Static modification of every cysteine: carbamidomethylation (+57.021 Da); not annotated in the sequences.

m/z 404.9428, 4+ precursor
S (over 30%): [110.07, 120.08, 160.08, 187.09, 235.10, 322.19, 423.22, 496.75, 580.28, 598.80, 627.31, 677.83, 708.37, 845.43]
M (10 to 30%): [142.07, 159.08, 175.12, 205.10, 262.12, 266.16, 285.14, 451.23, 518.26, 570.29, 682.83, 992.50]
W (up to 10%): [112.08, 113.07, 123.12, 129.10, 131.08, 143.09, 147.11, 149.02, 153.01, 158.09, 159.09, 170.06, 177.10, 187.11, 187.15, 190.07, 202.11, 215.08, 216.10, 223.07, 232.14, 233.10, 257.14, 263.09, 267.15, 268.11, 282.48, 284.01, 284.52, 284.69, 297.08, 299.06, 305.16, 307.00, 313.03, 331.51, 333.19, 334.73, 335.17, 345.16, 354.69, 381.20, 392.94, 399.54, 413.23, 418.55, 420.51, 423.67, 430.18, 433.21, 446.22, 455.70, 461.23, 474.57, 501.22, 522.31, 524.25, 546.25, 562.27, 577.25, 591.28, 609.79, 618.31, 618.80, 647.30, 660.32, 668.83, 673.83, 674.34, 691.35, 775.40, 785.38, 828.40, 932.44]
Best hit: MMTGGFFHKEEFR
Reliability: secure
Mods: none
Chemical formula: C73H105N19O19S2
Monoisotopic mass: 1615.7276 Da
Error: +9.0 ppm
Share of listed intensity explained: 73%
Bonds covered: 11 of 12
From protein: 4-aminobutyrate aminotransferase, mitochondrial (ABAT, P80404)
Location: 359-371
Stretches of unproven order: none
Fragment annotation:
mz,ion
175.12,y1
322.19,y2
451.23,y3
580.28,y4
708.37,y5
354.69,y5++
845.43,y6
423.22,y6++
282.48,y6+++
992.50,y7
496.75,y7++
331.51,y7+++
570.29,y8++
598.80,y9++
399.54,y9+++
627.31,y10++
418.55,y10+++
677.83,y11++
263.09,b2
158.09,y1-NH3
305.16,y2-NH3
562.27,y4-H2O
828.40,y6-NH3
618.80,y10-NH3++
668.83,y11-H2O++
235.10,a2
131.08,internal TG-CO
159.08,internal TG
205.10,internal MT-CO
215.08,internal MT-H2O
216.10,internal TGG
233.10,internal MT
257.14,internal FH-CO
262.12,internal GGF
266.16,internal HK
285.14,internal FH
413.23,internal FHK
524.25,internal HKEE
110.07,immonium H
120.08,immonium F

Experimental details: The analysed material came from Homo sapiens. Proteins were digested with trypsin. The spectra were recorded with HCD fragmentation.